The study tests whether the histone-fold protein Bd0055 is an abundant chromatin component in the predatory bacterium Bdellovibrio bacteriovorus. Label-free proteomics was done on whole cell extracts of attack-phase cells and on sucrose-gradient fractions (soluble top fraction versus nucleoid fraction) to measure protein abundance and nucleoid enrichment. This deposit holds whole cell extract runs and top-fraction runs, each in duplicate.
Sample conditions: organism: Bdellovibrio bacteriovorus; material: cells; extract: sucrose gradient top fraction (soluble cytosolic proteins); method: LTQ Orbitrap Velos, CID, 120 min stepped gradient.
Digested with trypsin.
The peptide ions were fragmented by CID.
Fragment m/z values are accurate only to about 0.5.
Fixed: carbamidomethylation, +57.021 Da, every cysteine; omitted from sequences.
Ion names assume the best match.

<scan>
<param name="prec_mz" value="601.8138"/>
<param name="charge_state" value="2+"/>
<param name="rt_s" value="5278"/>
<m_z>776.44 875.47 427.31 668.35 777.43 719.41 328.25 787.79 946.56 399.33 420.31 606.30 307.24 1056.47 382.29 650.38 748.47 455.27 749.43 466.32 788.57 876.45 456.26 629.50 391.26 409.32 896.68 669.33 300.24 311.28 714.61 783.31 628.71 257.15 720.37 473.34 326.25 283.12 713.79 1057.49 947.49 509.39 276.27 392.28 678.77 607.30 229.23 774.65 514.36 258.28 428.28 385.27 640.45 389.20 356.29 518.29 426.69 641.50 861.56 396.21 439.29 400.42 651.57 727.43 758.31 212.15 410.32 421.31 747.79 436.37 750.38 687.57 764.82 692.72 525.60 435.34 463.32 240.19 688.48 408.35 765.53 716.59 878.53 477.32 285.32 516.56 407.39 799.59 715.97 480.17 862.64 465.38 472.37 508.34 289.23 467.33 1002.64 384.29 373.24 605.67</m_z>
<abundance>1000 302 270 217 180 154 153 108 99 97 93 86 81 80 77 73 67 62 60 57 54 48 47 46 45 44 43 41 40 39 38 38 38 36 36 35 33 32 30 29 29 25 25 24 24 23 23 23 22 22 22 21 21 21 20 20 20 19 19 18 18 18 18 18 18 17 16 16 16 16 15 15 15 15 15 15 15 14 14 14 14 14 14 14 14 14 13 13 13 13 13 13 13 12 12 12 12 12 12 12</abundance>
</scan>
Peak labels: {"y_2 +CK": 307.24, "y_3 +L": 420.31, "y_5 +AD": 606.30, "y_6 +L": 719.41, "y_7 +G": 776.44, "y_8 +V": 875.47, "y_9 +A": 946.56, "y_10(2+) +A": 509.39, "b_4": 257.15, "b_5 +A": 328.25, "b_6 +V": 427.31, "b_9 +GLA": 668.35, "b_12 +DLC": 1056.47, "b_6-18": 409.32, "b_7-18": 466.32, "b_9-18": 650.38, "a_4": 229.23, "a_5": 300.24, "a_6": 399.33, "a_9": 640.45, "b_6-18 isotope": 410.32, "y_3 isotope": 421.31, "b_6 isotope": 428.28, "b_7-18 isotope": 467.33, "y_5 isotope": 607.30, "b_9-18 isotope": 651.57, "b_9 isotope": 669.33, "y_6 isotope": 720.37, "y_7 isotope": 777.43, "y_8 isotope": 876.45, "y_9 isotope": 947.49, "b_12 isotope": 1057.49}
Best match: GGAAAVGLADLCK
Match confidence: almost certain, 99%
Mods: only the fixed ones
Chemical formula: C50H87N15O17S
Calculated monoisotopic mass: 1201.6125 Da
Precursor error: +0.4 ppm